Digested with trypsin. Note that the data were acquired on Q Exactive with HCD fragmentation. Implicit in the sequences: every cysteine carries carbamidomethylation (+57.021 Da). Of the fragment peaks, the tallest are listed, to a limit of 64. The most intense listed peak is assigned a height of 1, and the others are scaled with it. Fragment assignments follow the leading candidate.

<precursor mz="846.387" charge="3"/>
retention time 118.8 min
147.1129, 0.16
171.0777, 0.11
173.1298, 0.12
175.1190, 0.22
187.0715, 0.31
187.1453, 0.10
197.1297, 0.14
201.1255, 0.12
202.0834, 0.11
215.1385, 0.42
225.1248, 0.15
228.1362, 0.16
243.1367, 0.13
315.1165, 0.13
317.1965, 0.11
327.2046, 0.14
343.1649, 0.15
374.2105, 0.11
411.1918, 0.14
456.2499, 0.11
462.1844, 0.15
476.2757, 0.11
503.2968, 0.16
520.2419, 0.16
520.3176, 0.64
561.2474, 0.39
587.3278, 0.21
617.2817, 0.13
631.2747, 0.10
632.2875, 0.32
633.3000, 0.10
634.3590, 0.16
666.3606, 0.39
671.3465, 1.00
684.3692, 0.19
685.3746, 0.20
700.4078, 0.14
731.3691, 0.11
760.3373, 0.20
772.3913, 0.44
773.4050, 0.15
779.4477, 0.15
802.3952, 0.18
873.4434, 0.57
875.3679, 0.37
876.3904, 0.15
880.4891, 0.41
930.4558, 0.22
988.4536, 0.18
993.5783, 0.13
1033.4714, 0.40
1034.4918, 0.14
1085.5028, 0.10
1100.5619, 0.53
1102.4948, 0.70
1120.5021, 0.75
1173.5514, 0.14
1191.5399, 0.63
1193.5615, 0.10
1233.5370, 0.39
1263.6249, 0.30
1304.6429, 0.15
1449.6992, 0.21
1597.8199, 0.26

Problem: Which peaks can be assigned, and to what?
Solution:
- y1, 175.1190
- AD internal, 187.0715
- IN internal, 228.1362
- b3, 315.1165
- y3, 317.1965
- b4, 462.1844
- b5, 561.2474
- b6, 632.2875
- y6, 671.3465
- b8, 760.3373
- y7, 772.3913
- y8, 873.4434
- b9, 875.3679
- b10, 988.4536
- y9, 1033.4714
- b11, 1102.4948
- y10, 1120.5021
- y11, 1191.5399
- b12, 1233.5370
- y12, 1304.6429

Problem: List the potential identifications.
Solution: {"PGCFVAGADINMLASCTTPQEAAR": "very high, 99%"}

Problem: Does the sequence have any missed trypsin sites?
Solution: It has none.

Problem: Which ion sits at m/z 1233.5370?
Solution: That peak, m/z 1233.5370, is b12: the first 12 residues (PGCFVAGADINM), charge 1+.

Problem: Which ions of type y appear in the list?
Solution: y1, y3, y6, y7, y8, y9, y10, y11 and y12.